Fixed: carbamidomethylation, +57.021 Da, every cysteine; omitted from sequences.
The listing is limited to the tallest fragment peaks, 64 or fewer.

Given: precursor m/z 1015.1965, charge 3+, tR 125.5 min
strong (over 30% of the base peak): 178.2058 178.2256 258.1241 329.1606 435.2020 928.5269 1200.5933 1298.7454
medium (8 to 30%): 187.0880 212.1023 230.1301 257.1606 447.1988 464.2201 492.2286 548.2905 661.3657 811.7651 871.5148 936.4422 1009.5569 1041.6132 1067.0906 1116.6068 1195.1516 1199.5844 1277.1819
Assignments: {"435.2020": "y3 +CQK", "548.2905": "y4 +I", "661.3657": "y5 +L", "871.5148": "y7 +PL", "928.5269": "y8 +G", "1041.6132": "y9 +I", "1298.7454": "y12 +SGL", "1009.5569": "y18^2+", "1195.1516": "y22^2+", "258.1241": "b2 +AW", "329.1606": "b3 +A", "492.2286": "b4 +Y", "257.1606": "y2-H2O", "936.4422": "b17-H2O^2+", "230.1301": "a2", "212.1023": "int. NP"}
Possible sequences:
1. AWAYYSAVNPEKDIHSGLIGPLLICQK: 0.90
Modified residues: only the fixed ones; Calculated monoisotopic mass: 3042.5637 Da; Mass error: +1.3 ppm; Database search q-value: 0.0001

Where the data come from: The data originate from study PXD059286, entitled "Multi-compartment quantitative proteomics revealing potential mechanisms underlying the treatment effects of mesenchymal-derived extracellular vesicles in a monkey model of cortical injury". Biological source: Macaca mulatta. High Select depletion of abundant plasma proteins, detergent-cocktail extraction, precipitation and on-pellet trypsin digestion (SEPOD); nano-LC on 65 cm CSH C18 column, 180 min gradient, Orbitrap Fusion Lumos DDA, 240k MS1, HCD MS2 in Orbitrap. Sample details: material: depleted plasma; health: cortical injury of primary motor cortex; time: 14 days after injury (before second infusion). The sample was digested using trypsin. Instrument: Orbitrap Fusion Lumos (fragmentation by HCD).